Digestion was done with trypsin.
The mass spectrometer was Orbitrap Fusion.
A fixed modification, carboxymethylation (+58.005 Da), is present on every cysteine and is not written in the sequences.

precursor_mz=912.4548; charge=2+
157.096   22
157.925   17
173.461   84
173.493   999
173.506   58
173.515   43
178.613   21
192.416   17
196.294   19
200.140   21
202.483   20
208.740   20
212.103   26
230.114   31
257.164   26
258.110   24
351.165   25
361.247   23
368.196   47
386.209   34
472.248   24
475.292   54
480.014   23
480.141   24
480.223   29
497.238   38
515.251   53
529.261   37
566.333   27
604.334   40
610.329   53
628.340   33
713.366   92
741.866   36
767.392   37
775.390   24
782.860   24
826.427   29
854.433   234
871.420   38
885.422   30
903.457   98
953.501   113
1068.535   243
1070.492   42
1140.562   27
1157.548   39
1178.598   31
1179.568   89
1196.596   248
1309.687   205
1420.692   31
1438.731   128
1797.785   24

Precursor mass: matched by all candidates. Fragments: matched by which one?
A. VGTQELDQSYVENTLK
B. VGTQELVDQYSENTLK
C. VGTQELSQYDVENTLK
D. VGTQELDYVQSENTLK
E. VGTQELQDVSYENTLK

E: VGTQELQDVSYENTLK.

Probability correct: 99%
Fragment annotation:
361.25	y3 +TLK
475.29	y4 +N
604.33	y5 +E
767.39	y6 +Y
854.43	y7 +S
953.50	y8 +V
1068.54	y9 +D
1196.60	y10 +Q
1309.69	y11 +L
1438.73	y12 +E
157.10	b2 +VG
386.21	b4 +TQ
515.25	b5 +E
628.34	b6 +L
871.42	b8 +QD
1178.60	y10-H2O
1179.57	y10-NH3
1420.69	y12-H2O
775.39	y13-NH3++
368.20	b4-H2O
497.24	b5-H2O
610.33	b6-H2O
903.46	precursor-H2O++
230.11	int TQ
258.11	int QE
472.25	int TQEL